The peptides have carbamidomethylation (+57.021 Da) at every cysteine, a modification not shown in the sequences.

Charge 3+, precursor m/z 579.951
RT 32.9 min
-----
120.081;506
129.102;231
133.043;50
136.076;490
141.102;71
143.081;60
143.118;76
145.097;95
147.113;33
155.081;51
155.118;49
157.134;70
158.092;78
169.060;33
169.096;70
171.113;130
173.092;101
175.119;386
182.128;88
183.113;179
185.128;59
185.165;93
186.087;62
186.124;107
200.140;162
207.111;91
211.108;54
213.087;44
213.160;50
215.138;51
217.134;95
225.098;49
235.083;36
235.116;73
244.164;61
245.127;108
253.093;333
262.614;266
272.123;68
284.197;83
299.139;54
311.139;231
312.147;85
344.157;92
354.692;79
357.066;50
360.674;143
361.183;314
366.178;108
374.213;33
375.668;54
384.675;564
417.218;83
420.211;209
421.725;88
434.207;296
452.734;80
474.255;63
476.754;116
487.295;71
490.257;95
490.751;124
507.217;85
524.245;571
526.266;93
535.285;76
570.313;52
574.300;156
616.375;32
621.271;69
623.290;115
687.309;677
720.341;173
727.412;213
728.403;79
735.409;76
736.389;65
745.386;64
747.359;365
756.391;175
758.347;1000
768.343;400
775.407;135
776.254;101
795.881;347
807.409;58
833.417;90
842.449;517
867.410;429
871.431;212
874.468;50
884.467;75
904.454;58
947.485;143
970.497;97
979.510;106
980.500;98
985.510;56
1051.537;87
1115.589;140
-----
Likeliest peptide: FPHRDDVIAYYGER
Assignment confidence: very high
Modified residues: none
Chemical formula: C79H112N22O23
Explained intensity: 54%
Backbone bonds with an ion: 9 of 13
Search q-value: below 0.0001
Species: Frankia alni
Neutral mass: 1736.831 Da
Matched peaks: 120.081 immonium F, 136.076 immonium Y, 157.134 internal IA-CO, 158.092 y1-NH3, 175.119 y1, 185.128 internal IA, 185.165 internal VI-CO, 213.160 internal VI, 217.134 a2, 245.127 b2, 284.197 internal VIA, 344.157 y5^2, 361.183 y3, 375.668 b6-H2O^2, 384.675 b6^2, 434.207 b7^2, 490.751 b8^2, 507.217 y4-NH3, 524.245 y4, 526.266 b9^2, 621.271 internal PHRDD, 687.309 y5, 720.341 internal PHRDDV, 747.359 y12^2, 758.347 y6, 768.343 b6, 795.881 y13^2, 867.410 b7, 871.431 y7, 970.497 y8, 980.500 b8, 1051.537 b9
Probable second peptide in the scan: DHLAGKPAPDTFLAGAR [z=3] - 253.093 b2, 366.178 b3, 374.213 y4, 487.295 y5, 735.409 y7, 1115.589 y11

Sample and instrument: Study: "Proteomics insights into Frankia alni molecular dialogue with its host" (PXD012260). The sample analysed here came from Frankia alni ACN14a. Sample details: strain: ACN14a. The protein sample was treated with trypsin for digestion. Acquisition instrument: Q Exactive.